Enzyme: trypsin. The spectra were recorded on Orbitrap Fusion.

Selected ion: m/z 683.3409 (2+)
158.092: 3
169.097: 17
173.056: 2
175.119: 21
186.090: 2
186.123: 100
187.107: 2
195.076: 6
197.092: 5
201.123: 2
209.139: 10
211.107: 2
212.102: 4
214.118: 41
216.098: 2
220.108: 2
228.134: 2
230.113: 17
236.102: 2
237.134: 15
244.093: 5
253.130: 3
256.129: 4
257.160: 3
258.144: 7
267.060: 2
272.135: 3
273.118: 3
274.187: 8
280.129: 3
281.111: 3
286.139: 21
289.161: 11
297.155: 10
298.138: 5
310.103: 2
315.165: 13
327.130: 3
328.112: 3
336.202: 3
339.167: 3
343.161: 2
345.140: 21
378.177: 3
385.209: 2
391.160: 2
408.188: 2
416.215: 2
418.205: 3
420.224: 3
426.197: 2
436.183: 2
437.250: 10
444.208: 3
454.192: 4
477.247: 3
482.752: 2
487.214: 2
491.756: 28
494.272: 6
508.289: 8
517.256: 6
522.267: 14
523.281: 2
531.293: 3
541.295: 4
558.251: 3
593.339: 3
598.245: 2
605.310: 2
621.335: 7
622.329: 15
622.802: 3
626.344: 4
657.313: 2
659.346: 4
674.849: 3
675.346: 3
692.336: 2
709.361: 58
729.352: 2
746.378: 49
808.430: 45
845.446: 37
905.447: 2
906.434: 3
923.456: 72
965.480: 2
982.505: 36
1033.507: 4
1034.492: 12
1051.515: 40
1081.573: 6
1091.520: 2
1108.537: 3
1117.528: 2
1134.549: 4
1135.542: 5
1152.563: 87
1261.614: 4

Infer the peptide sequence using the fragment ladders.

Precursor m/z 683.3409 at 2+ works out to 1364.667 Da neutral mass.

y ions in order from the C-terminus, measured from water plus a proton (19.018):
y1 175.119: +156.101 = R
y2 274.187: +99.068 = V
y3 437.250: +163.063 = Y
y4 508.289: +71.039 = A
y5 622.329: +114.040 = N
y6 709.361: +87.032 = S
y7 808.430: +99.069 = V
y8 923.456: +115.026 = D
y9 1051.515: +128.059 = Q
y10 1152.563: +101.048 = T
Remainder from the last y ion to MH+: 213.11 = a gap that may be G + R, or N + V (this step gives no order)

With a proton (1.007) as the starting point, the b ladder from the N-terminus reads:
b2 214.118: +213.111 = a gap that may be G + R, or N + V (this step gives no order)
b3 315.165: +101.047 = T
b5 558.251: +243.086 = a gap that may be D + Q, or E + N, or G + W (this step gives no order)
b6 657.313: +99.062 = V

Partial sequence: [213.111 Da]TQDVSNAYVR.

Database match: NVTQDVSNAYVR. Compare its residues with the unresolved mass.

- NV: calculated 213.111, observed 213.111
Peptide mass: 1364.668 Da (calculated).

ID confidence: 0.99
Fragment assignments: 158.092 [y1-NH3]; 169.097 [internal-VS-H2O]; 175.119 [y1]; 186.123 [a2]; 187.107 [internal-VS]; 197.092 [b2-NH3]; 201.123 [internal-VT]; 212.102 [internal-TQ-H2O]; 214.118 [b2]; 216.098 [internal-QD-CO]; 230.113 [internal-TQ]; 244.093 [internal-QD]; 257.160 [y2-NH3]; 273.118 [internal-SNA]; 274.187 [y2]; 297.155 [b3-H2O]; 298.138 [b3-NH3]; 315.165 [b3]; 327.130 [internal-TQD-H2O]; 343.161 [internal-QDV]; 345.140 [internal-TQD]; 420.224 [y3-NH3]; 426.197 [b4-NH3]; 436.183 [internal-SNAY]; 437.250 [y3]; 444.208 [internal-VTQD]; 508.289 [y4]; 517.256 [y9-H2O++]; 558.251 [b5]; 622.329 [y5]; 657.313 [b6]; 692.336 [y6-NH3]; 709.361 [y6]; 808.430 [y7]; 905.447 [y8-H2O]; 906.434 [y8-NH3]; 923.456 [y8]; 1033.507 [y9-H2O]; 1034.492 [y9-NH3]; 1051.515 [y9]; 1134.549 [y10-H2O]; 1135.542 [y10-NH3]; 1152.563 [y10]